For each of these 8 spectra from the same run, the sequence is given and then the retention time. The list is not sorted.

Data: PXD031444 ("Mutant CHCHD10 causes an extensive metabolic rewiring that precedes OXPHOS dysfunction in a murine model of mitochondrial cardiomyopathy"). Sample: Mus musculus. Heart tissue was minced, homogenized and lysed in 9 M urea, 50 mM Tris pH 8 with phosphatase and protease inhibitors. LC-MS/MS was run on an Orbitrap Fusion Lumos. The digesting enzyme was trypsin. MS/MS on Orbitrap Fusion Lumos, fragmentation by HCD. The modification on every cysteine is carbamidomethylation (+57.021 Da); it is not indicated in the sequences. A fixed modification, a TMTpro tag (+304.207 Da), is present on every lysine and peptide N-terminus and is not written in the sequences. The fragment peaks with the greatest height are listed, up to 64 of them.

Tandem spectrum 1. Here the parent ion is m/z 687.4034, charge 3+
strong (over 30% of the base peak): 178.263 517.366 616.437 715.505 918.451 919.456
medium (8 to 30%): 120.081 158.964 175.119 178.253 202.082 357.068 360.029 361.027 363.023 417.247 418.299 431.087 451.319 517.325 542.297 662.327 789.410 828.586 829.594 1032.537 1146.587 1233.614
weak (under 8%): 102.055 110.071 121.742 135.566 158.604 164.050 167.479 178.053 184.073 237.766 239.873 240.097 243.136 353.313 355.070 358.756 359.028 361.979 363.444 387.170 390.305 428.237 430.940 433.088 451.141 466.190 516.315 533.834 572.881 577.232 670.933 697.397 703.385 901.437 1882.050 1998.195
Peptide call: LVVVISNIESGEVLER (high)
Interpreted peaks:
E immonium	102.055
y1	175.119
a1	390.305
y3	417.247
b1	418.299
y4	516.315
b2	517.366
b3	616.437
b4	715.505
y7	789.410
b5	828.586
y8	918.451
Retention time: 107.3 min

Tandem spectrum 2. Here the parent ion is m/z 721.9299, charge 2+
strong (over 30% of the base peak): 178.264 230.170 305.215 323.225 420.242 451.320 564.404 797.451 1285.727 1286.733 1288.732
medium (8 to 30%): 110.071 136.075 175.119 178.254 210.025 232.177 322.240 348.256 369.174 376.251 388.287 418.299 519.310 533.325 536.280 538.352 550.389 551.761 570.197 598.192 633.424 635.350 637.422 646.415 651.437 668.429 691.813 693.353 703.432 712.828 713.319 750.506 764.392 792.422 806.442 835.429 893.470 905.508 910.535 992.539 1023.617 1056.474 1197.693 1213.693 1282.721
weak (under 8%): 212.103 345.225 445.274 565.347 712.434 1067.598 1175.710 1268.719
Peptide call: DIICVSK (high)
Interpreted peaks:
whole tag	305.215
b1	420.242
y1	451.320
b2	533.325
y2	538.352
y3	637.422
b3	646.415
y4	797.451
b4	806.442
b5	905.508
y5	910.535
b6	992.539
y6	1023.617
Retention time: 53.3 min

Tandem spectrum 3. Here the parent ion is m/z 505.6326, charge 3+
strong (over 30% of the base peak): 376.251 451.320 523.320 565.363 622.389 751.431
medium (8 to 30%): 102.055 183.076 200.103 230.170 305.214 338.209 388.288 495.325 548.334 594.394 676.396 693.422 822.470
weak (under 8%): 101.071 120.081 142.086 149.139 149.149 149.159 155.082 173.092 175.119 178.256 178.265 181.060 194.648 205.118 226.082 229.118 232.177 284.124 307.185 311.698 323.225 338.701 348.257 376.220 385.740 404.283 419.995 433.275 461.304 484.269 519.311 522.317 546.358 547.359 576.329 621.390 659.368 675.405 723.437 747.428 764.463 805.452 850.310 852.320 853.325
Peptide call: AFVEAQNK (high)
Interpreted peaks:
Q immonium	101.071
E immonium	102.055
F immonium	120.081
int AQ	200.103
int VE	229.118
whole tag	305.214
y3-NH3 2+	338.701
a1	348.257
b1	376.251
y1	451.320
a2	495.325
b2	523.320
y2-NH3	548.334
y2	565.363
a3	594.394
b3	622.389
y3-NH3	676.396
y3	693.422
a4	723.437
y4-NH3	747.428
b4	751.431
y4	764.463
b5	822.470
Retention time: 39.7 min

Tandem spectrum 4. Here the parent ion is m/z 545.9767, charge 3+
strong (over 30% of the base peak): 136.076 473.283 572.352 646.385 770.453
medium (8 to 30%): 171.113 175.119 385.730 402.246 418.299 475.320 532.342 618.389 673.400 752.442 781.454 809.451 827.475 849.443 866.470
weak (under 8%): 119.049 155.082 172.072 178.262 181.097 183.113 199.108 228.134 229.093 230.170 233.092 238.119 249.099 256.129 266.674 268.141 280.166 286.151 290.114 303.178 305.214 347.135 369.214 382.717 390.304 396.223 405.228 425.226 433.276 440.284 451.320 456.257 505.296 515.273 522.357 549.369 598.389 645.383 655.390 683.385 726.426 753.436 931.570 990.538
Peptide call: LGGNYGPTVAVQR (high)
Interpreted peaks:
Y immonium	136.076
int GP	155.082
int VA	171.113
int GN	172.072
y1	175.119
int PT-H2O	181.097
int PT	199.108
int VQ	228.134
int GGN	229.093
int GPT-H2O	238.119
int GPT	256.129
y2-NH3	286.151
y2	303.178
whole tag	305.214
int PTVA	369.214
y7 2+	385.730
a1	390.304
y3	402.246
b1	418.299
y4-NH3	456.257
y4	473.283
b2	475.320
b3	532.342
y5	572.352
a4	618.389
b4	646.385
y6-H2O	655.390
y6	673.400
y7-H2O	752.442
y7	770.453
a5	781.454
b5	809.451
y8	827.475
b6-NH3	849.443
b6	866.470
y9	990.538
Retention time: 45.9 min

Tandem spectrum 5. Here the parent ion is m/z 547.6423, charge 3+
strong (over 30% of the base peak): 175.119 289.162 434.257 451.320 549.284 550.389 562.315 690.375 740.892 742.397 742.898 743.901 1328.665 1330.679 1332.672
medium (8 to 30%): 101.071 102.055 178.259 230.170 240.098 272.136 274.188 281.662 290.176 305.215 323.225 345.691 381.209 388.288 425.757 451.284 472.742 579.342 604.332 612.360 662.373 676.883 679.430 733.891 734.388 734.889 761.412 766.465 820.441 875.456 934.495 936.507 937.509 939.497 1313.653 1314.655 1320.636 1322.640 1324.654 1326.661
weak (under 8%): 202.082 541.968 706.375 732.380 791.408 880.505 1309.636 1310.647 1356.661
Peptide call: EQQANSEVK (high)
Interpreted peaks:
Q immonium	101.071
E immonium	102.055
whole tag	305.215
b1	434.257
y1	451.320
precursor-NH3 3+	541.968
y2	550.389
b2	562.315
y8 2+	604.332
a3	662.373
y3	679.430
b3	690.375
b4	761.412
y4	766.465
b5	875.456
y5	880.505
Retention time: 18.5 min

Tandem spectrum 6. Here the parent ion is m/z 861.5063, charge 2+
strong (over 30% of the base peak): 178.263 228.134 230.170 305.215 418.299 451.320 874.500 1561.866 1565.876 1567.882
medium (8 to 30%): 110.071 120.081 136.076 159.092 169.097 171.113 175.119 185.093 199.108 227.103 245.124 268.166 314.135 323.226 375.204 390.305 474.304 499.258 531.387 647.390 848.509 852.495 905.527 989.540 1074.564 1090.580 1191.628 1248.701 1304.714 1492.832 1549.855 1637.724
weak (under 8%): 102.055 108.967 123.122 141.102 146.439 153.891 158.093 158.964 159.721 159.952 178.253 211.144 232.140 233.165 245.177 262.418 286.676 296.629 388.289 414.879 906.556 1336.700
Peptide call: ILTTDGLTEVISR (high)
Interpreted peaks:
E immonium	102.055
y1-NH3	158.093
y1	175.119
y2-NH3	245.124
whole tag	305.215
a1	390.305
b1	418.299
y4	474.304
b2	531.387
b5	848.509
precursor-H2O 2+	852.495
y8	874.500
b6	905.527
y9	989.540
y10	1090.580
y11	1191.628
b9	1248.701
y12	1304.714
Retention time: 80.8 min

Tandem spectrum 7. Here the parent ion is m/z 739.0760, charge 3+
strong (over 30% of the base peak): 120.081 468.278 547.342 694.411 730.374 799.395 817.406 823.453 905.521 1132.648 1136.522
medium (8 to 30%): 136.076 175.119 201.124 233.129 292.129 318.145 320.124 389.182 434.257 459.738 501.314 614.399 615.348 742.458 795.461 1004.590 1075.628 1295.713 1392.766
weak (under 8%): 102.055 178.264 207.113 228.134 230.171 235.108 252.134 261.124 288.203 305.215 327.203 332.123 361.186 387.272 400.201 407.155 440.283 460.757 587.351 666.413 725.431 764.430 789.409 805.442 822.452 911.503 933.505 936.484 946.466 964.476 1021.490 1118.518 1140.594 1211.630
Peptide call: ELFEPYGAVYQINVLR (high)
Interpreted peaks:
E immonium	102.055
F immonium	120.081
Y immonium	136.076
y1	175.119
int IN	228.134
int PY-CO	233.129
int PY	261.124
y2	288.203
int YQ	292.129
whole tag	305.215
int PYG	318.145
int INV	327.203
y3	387.272
int PYGA	389.182
b1	434.257
y4	501.314
b2	547.342
y5	614.399
a3	666.413
b3	694.411
y6-NH3	725.431
y6	742.458
a4	795.461
b4-H2O	805.442
b4	823.453
y7	905.521
y8	1004.590
y9	1075.628
y10	1132.648
b7	1140.594
b8	1211.630
y11	1295.713
y12	1392.766
Retention time: 97.4 min

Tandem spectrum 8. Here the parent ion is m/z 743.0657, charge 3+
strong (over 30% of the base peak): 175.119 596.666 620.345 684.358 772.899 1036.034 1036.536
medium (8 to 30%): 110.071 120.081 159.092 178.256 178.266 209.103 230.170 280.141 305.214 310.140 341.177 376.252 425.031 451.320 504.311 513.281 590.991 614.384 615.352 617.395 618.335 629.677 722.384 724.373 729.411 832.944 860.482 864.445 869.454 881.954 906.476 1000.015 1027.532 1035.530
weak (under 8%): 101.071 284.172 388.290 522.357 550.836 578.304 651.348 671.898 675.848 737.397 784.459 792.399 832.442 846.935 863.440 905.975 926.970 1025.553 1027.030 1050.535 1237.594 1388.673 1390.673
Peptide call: AQLQDLNDRFASFIER (high)
Interpreted peaks:
Q immonium	101.071
F immonium	120.081
y1	175.119
whole tag	305.214
b1	376.252
b2	504.311
y8 2+	513.281
b3	617.395
y5	651.348
y11-NH3 2+	675.848
y11 2+	684.358
y6	722.384
precursor-NH3 3+	737.397
b12 2+	832.442
b12 2+ isotope	832.944
b5	860.482
y7	869.454
b13 2+	905.975
y8	1025.553
b15 2+	1027.030
y10-NH3	1237.594
Retention time: 81.4 min